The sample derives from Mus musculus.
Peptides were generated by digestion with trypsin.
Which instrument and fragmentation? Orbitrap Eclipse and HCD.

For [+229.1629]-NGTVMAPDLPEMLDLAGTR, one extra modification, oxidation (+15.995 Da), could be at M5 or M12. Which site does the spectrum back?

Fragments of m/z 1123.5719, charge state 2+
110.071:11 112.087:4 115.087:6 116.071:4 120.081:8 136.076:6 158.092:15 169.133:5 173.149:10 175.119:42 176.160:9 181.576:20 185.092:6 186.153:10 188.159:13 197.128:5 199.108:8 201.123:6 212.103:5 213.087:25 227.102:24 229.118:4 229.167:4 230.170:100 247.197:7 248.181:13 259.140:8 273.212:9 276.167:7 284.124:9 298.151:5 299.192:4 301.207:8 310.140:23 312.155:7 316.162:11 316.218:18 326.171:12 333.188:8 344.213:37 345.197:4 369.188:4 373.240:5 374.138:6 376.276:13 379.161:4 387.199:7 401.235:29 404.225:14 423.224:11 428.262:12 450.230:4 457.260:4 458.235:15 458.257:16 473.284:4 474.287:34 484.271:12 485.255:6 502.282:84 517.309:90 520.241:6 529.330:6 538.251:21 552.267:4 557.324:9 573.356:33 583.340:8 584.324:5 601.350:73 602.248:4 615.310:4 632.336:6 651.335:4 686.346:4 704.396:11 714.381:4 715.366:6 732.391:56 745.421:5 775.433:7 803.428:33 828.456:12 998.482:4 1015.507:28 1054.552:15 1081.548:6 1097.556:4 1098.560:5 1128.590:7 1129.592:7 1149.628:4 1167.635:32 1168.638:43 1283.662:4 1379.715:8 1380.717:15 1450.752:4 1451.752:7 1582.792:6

The modified site is M12, giving [+229.1629]-NGTVMAPDLPEM[+15.9949]LDLAGTR. Evidence: b5+ at 732.391, b6+ at 803.428 and b8+ at 1015.507. Fits M12. Does not fit M5.

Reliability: 99%
Interpreted peaks:
112.087  imm R-NH3
158.092  y1-NH3+
175.119  y1+
185.092  int(PD-CO)
199.108  int(PE-CO)
201.123  int(TV)
213.087  int(PD)
227.102  int(PE)
229.118  int(DL)
230.170  cleaved tag
259.140  y2-NH3+
276.167  y2+
284.124  int(APD)
316.162  y3-NH3+
316.218  a1+
326.171  int(PDL)
333.188  y3+
344.213  b1+
373.240  a2+
374.138  int(PEM[+15.9949])
387.199  y4-NH3+
401.235  b2+
404.225  y4+
423.224  int(PDLP)
474.287  a3+
484.271  b3-H2O+
485.255  b3-NH3+
502.282  b3+
517.309  y5+
552.267  int(PDLPE)
573.356  a4+
583.340  b4-H2O+
584.324  b4-NH3+
601.350  b4+
602.248  int(PEM[+15.9949]LD)
615.310  y6-NH3+
632.336  y6+
704.396  a5+
714.381  b5-H2O+
715.366  b5-NH3+
732.391  b5+
745.421  y7+
775.433  a6+
803.428  b6+
828.456  y8-CH4SO+
998.482  b8-NH3+
1015.507  b8+
1054.552  y10-CH4SO+
1128.590  b9+
1129.592  b9+ isotope
1167.635  y11-CH4SO+
1168.638  y11-CH4SO+ isotope
1379.715  y13-CH4SO+
1450.752  y14-CH4SO+
1451.752  y14-CH4SO+ isotope